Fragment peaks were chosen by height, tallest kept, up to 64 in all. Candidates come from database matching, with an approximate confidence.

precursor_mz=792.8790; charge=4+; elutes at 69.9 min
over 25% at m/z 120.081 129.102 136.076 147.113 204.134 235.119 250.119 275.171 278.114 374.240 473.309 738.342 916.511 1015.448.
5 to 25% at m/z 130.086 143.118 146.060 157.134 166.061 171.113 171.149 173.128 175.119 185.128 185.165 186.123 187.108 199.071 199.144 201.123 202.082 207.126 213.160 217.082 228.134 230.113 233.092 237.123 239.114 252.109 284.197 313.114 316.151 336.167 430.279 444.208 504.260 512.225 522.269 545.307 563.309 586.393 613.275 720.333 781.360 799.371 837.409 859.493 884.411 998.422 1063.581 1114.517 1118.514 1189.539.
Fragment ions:
- 147.113: y1 +K
- 204.134: y2 +G
- 275.171: y3 +A
- 374.240: y4 +V
- 473.309: y5 +V
- 586.393: y6 +I
- 859.493: y9 +GSE
- 916.511: y10 +G
- 1063.581: y11 +F
- 278.114: b2 +NY
- 512.225: b4 +PH
- 613.275: b5 +T
- 799.371: b7 +SV
- 1015.448: b9 +TD
- 1114.517: b10 +V
- 129.102: y1-H2O
- 130.086: y1-NH3
- 186.123: y2-H2O
- 187.108: y2-NH3
- 781.360: b7-H2O
- 998.422: b9-NH3
- 720.333: b13-H2O²⁺
- 250.119: a2
- 143.118: internal VA-CO
- 171.113: internal VA
- 171.149: internal VV-CO
- 173.128: internal VT-CO
- 185.165: internal IV-CO
- 199.071: internal TD-H2O
- 199.144: internal VV
- 201.123: internal VT
- 202.082: internal NS
- 207.126: internal PH-CO
- 213.160: internal IV
- 217.082: internal TD
- 228.134: internal VAG
- 230.113: internal TQ
- 235.119: internal PH
- 239.114: internal HT
- 252.109: internal HN
- 316.151: internal VTD
- 336.167: internal PHT
- 444.208: internal DVTQ
- 522.269: internal PHTSV
- 120.081: immonium F
- 136.076: immonium Y
Candidate: NYPHTSVTDVTQNSFHNYFGGSEIVVAGK (near certain, 99%)
Modifications: none
Chemical formula: C141H206N38O46
Mass error: -2.5 ppm
Bonds covered: 15 of 28
Termini: one end was not made by the enzyme
Stretches of unproven order: N1-Y2, P3-H4, S6-V7, T8-D9, T11-Y18, G21-E23

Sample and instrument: Cleavage enzyme: trypsin. Run on Q Exactive.